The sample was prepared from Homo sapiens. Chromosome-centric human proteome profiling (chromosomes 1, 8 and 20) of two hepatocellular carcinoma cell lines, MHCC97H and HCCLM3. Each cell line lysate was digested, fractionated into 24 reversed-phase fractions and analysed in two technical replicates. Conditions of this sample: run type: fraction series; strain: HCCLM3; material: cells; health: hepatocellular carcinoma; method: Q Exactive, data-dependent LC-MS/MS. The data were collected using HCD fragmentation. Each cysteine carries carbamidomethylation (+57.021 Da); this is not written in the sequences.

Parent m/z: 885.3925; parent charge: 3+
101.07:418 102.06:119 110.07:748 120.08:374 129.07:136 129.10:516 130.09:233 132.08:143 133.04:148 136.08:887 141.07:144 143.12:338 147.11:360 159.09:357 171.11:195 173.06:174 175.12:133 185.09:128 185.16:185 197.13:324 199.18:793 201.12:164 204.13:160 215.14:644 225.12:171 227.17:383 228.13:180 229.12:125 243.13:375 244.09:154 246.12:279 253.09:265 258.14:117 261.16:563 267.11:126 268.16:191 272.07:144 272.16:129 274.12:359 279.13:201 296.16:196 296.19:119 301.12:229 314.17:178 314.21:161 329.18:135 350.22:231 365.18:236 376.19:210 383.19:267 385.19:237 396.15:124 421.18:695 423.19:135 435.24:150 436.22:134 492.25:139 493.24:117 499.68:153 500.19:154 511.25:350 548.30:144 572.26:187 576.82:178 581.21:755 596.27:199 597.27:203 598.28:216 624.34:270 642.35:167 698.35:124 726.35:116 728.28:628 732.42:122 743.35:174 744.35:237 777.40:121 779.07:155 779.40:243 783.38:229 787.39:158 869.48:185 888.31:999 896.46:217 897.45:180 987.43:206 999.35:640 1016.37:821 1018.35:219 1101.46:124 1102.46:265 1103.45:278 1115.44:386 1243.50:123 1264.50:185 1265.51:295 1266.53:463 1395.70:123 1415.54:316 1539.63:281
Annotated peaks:
- immonium Q, 101.07
- a(1), 102.06
- immonium F, 120.08
- internal-AG, 129.07
- y(1)-H2O, 129.10
- y(1)-NH3, 130.09
- immonium C(cam), 133.04
- immonium Y, 136.08
- internal-GL-CO, 143.12
- y(1), 147.11
- internal-GL, 171.11
- internal-GD, 173.06
- y(2), 204.13
- a(2), 215.14
- b(2)-H2O, 225.12
- internal-QV, 228.13
- b(2), 243.13
- internal-DQ, 244.09
- y(3), 261.16
- internal-LAS, 272.16
- b(3)-H2O, 296.16
- internal-GDQ, 301.12
- b(3), 314.17
- internal-SAGL, 329.18
- b(4)-H2O, 383.19
- y(4), 421.18
- b(6)-H2O, 511.25
- y(5), 581.21
- b(7)-H2O, 624.34
- b(7), 642.35
- y(6), 728.28
- b(8)-H2O, 787.39
- y(7), 888.31
- y(8)-NH3, 999.35
- y(8), 1016.37
- y(9), 1115.44
- y(10), 1243.50
- y(12), 1415.54
Match: ELASAGLYYTGIGDQVQCFCCGGK
Est. probability: 99%
Other contenders: nothing close
Explained intensity: 51% | Taxon: Homo sapiens | Observed mass: 2653.156 Da | Order not fixed by the main ion series: E1-L2, S4-L7, Y8-I12, G13-D14